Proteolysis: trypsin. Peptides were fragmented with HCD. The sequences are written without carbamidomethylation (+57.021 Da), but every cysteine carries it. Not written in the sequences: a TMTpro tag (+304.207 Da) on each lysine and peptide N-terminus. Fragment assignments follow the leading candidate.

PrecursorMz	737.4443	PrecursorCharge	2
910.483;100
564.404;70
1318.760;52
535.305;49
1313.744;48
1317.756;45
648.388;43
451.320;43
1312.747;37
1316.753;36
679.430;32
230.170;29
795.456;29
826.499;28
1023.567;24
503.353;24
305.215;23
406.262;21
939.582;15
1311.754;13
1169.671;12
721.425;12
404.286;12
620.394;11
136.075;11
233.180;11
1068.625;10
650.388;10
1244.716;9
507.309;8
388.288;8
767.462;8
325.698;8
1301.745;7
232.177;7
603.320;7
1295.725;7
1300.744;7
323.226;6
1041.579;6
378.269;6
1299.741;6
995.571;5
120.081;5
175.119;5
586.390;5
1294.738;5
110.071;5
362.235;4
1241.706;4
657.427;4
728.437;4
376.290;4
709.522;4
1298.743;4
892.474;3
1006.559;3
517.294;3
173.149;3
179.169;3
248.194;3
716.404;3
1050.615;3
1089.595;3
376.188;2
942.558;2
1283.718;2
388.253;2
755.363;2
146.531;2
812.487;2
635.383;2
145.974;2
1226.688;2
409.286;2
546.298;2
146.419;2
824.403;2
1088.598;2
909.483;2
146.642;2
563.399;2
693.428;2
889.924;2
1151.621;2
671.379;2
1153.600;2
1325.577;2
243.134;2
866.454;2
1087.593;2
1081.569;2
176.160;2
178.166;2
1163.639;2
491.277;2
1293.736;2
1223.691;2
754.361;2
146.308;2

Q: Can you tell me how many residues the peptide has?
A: 7 residues in total.

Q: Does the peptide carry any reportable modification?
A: No reportable modification.

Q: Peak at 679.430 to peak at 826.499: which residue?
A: With a residue mass of 147.068, phenylalanine (F) matches the gap of 147.069.

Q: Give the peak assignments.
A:
y1	451.320
y2	564.404
y3	679.430
y4	826.499
y5	939.582
y6	1068.625
b1	406.262
b2	535.305
b3	648.388
b4	795.456
b5	910.483
b6	1023.567
y6-H2O	1050.615
b2-H2O	517.294
b5-H2O	892.474
a1	378.269
a2	507.309
a3	620.394
a4	767.462
a6	995.571
prec-H2O++	728.437
internal EL	243.134
internal LFD	376.188
imm(F)	120.081
cleaved tag	305.215

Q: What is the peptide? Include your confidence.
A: TELFDLK
Match confidence: 0.99